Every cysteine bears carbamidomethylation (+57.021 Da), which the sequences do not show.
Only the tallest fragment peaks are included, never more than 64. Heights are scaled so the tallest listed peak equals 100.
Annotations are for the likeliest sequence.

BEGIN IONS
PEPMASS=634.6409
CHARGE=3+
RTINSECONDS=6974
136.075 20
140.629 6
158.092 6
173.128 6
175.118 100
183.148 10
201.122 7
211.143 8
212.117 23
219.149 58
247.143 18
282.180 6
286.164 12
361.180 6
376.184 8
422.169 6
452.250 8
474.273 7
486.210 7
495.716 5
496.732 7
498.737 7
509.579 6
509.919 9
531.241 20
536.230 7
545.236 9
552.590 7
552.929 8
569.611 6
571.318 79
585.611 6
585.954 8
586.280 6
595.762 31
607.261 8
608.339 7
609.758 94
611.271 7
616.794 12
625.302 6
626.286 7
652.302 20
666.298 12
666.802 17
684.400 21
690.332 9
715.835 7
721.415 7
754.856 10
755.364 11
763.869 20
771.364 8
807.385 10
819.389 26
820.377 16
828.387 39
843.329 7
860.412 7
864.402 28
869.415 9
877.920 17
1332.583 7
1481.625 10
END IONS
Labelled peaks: [(175.118, "y_1 +R"), (361.180, "y_3 +AD"), (571.318, "y_5 +PL"), (286.164, "y_5(2+)"), (684.400, "y_6 +L"), (616.794, "y_12(2+)"), (690.332, "y_13(2+) +F"), (763.869, "y_14(2+) +F"), (509.579, "y_14(3+)"), (828.387, "y_15(2+) +E"), (552.590, "y_15(3+)"), (877.920, "y_16(2+) +V"), (247.143, "b_2 +FV"), (376.184, "b_3 +E"), (158.092, "y_1-NH3"), (531.241, "y_10-NH3(2+)"), (754.856, "y_14-H2O(2+)"), (819.389, "y_15-H2O(2+)"), (869.415, "y_16-NH3(2+)"), (652.302, "b_5-H2O"), (219.149, "a_2"), (183.148, "internal LP-CO"), (211.143, "internal LP"), (282.180, "internal PLA"), (509.919, "y_14(3+) 13C"), (552.929, "y_15(3+) 13C"), (755.364, "y_14-H2O(2+) 13C")]
Candidate: FVEFFGPGVAELPLADR with a calcium ion in place of two protons (+37.947 Da); the site is not settled - 0.90
Organism: Bacillus atrophaeus
Precursor neutral mass: 1900.901 Da

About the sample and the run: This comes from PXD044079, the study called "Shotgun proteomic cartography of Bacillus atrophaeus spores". Species sampled: Bacillus atrophaeus ATCC 9372. Experimental condition: strain: ATCC 9372; material: spores; extract: SDS-PAGE single band, trypsin digest. The proteins underwent trypsin digestion. The mass spectrometer used for acquisition was Q Exactive HF.